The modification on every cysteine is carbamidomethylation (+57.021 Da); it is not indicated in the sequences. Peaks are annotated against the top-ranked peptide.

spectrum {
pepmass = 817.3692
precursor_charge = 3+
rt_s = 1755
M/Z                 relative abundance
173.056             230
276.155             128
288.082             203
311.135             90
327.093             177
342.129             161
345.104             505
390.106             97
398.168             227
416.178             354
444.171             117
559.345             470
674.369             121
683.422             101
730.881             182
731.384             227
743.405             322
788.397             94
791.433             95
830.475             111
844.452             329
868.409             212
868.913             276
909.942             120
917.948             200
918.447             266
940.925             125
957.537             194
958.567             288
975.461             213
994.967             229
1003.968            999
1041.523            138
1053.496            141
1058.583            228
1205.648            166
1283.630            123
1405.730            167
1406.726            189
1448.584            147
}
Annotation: b2 (173.056), y2 (276.155), b3 (288.082), b4-18 (327.093), b4 (345.104), int CDN (390.106), a5 (416.178), b5 (444.171), y5 (559.345), y6 (674.369), y12^2 (730.881), y12^2 M+1 (731.384), y13^2 (788.397), y7 (830.475), y14^2 (868.409), y14^2 M+1 (868.913), y15^2 (917.948), y15^2 M+1 (918.447), y8 (958.567), y16^2 (975.461), y17-18^2 (994.967), y17^2 (1003.968), y18^2 (1053.496)
Putative peptide: DGDGVGDVCDNCIDKRN[Deamidated]GLLEK
Confidence: 0.95
Chemical formula: C97H160N30O40S2 | Calculated mass: 2449.0850 Da | Backbone bonds with an ion: 14 of 21 | Neutral mass: 2449.086 Da

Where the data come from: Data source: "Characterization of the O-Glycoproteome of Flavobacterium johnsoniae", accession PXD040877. The biological material was derived from Flavobacterium johnsoniae UW101. Recorded for this sample: strain: UW101; extract: SDS-PAGE gel bands, trypsin digest. enzyme=trypsin. Data acquired on Orbitrap Fusion Lumos.